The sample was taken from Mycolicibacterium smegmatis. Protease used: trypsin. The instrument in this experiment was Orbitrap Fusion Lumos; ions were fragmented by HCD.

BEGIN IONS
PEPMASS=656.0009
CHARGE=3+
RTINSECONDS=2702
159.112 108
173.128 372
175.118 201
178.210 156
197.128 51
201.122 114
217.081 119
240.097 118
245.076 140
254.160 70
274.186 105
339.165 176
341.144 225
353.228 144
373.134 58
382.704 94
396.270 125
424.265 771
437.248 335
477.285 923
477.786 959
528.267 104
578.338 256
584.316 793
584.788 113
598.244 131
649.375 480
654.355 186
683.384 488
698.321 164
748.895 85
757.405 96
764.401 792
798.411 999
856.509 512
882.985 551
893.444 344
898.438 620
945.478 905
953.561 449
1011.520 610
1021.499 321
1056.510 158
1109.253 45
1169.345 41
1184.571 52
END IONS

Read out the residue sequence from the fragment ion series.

Precursor m/z = 656.0009, charge = 3+, neutral mass = 1964.981 Da.

y series, C-terminal end first, starting from the mass of water plus a proton (19.018):
y1 175.118: +156.100 = R
y2 274.186: +99.068 = V
y3 437.248: +163.062 = Y
y4 584.316: +147.068 = F
y5 683.384: +99.068 = V
y6 798.411: +115.027 = D
y7 945.478: +147.067 = F
From the final y ion to the full peptide (MH+): 1020.51 = residues not identified by this step

From the N-terminus, the b series, with one proton (1.007) as its origin:
b2 254.160: +253.153 = a gap that may be P + R (this step gives no order)
b3 353.228: +99.068 = V
b4 424.265: +71.037 = A
b6 578.338: +154.073 = a gap that may be G + P (this step gives no order)
b7 649.375: +71.037 = A
b8 764.401: +115.026 = D
b9 893.444: +129.043 = E
b10 1021.499: +128.055 = Q

That gives <253.153>VA<154.073>ADEQFDVFYVR; these steps do not settle the rest.

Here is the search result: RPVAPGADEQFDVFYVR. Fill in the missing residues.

Gap 253.153 -> RP (253.154)
Gap 154.073 -> PG (154.074)
Calculated mass 1964.974 Da; observed 1964.981 Da.

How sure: almost certain
Explained peaks: 175.118 = y1, 197.128 = internal PV, 217.081 = internal DE-CO, 245.076 = internal DE, 254.160 = b2, 274.186 = y2, 341.144 = internal PGAD, 353.228 = b3, 373.134 = internal DEQ, 382.704 = b8++, 396.270 = a4, 424.265 = b4, 437.248 = y3, 528.267 = y8-H2O++, 578.338 = b6, 584.316 = y4, 584.788 = b11++, 598.244 = internal PGADEQ, 649.375 = b7, 683.384 = y5, 764.401 = b8, 798.411 = y6, 893.444 = b9, 945.478 = y7, 1021.499 = b10, 1056.510 = y8-NH3, 1184.571 = y9-H2O
Likely co-fragmented peptide: SLPREWELPPIEELKK, charge 3, m/z 655.37; its peaks: 201.122 = b2, 856.509 = y7, 898.438 = b7, 953.561 = y8, 1011.520 = b8